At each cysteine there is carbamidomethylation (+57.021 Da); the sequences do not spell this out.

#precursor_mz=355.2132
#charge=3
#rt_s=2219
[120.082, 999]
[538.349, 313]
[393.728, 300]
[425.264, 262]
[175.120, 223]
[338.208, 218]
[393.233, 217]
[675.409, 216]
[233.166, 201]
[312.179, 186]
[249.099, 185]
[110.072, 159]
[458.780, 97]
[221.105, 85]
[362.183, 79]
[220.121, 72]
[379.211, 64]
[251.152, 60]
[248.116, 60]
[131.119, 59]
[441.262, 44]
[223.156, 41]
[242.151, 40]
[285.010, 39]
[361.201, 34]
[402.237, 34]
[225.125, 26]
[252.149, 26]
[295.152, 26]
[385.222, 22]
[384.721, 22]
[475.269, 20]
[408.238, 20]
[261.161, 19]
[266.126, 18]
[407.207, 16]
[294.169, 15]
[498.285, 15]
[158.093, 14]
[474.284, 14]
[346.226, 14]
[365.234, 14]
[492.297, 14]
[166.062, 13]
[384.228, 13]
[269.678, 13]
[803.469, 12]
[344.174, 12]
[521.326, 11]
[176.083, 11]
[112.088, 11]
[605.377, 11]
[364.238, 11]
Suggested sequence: FLQHLLHR
Probability correct: 99%
Chemical formula: C50H78N16O10; Mass error: +8.5 ppm; From protein: E3 ubiquitin-protein ligase RNF166 (RNF166, Q96A37); Organism: Homo sapiens; Precursor neutral mass: 1062.618 Da; Residues the ladder does not order: none
Peaks accounted for:
175.120 → y1
312.179 → y2
425.264 → y3
538.349 → y4
269.678 → y4++
675.409 → y5
338.208 → y5++
803.469 → y6
402.237 → y6++
458.780 → y7++
261.161 → b2
158.093 → y1-NH3
294.169 → y2-H2O
295.152 → y2-NH3
408.238 → y3-NH3
521.326 → y4-NH3
393.728 → y6-NH3++
233.166 → a2
223.156 → internal HL-CO
242.151 → internal LQ
251.152 → internal HL
266.126 → internal QH
364.238 → internal HLL
379.211 → internal LQH
492.297 → internal LQHL
110.072 → H immonium
112.088 → R-NH3 immonium
120.082 → F immonium

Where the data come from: The biological source of the sample is Homo sapiens. Fragmentation was done with HCD.